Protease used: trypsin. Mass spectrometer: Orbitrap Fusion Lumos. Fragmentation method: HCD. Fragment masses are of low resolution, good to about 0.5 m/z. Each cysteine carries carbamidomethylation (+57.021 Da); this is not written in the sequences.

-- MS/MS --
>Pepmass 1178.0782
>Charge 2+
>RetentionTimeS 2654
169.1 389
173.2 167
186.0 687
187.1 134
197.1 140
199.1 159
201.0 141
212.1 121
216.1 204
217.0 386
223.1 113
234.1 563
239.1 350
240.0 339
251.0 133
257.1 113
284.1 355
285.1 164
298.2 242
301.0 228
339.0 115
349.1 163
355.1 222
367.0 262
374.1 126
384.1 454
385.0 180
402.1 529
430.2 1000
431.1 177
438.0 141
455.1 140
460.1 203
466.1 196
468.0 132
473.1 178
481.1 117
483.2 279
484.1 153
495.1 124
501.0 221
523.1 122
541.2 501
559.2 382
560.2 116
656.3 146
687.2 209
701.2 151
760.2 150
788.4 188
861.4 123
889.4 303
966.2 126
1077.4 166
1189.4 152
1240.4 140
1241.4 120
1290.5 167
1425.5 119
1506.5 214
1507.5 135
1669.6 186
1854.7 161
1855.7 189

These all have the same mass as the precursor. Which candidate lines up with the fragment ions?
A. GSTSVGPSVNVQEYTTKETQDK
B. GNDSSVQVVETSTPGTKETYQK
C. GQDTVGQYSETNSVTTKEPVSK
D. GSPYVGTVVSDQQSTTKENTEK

Option C. The b and y ions that match come to 1 for A, 3 for B, 15 for C and 1 for D.

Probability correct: 0.99
Peak labels: 169.1 b_2-NH3 | 186.0 b_2 | 216.1 y_2-H2O | 217.0 y_2-NH3 | 234.1 y_2 | 284.1 b_3-NH3 | 301.0 b_3 | 374.1 a_4 | 384.1 b_4-H2O | 402.1 b_4 | 430.2 y_4 | 431.1 y_4 isotope | 473.1 a_5 | 483.2 b_5-H2O | 501.0 b_5 | 541.2 b_6-NH3 or y_5-H2O | 559.2 y_5 | 560.2 y_5 isotope | 687.2 y_6 | 788.4 y_7 | 889.4 y_8 | 1189.4 y_11 | 1290.5 y_12 | 1506.5 y_14 | 1507.5 y_14 isotope | 1669.6 y_15 | 1854.7 y_17 | 1855.7 y_17 isotope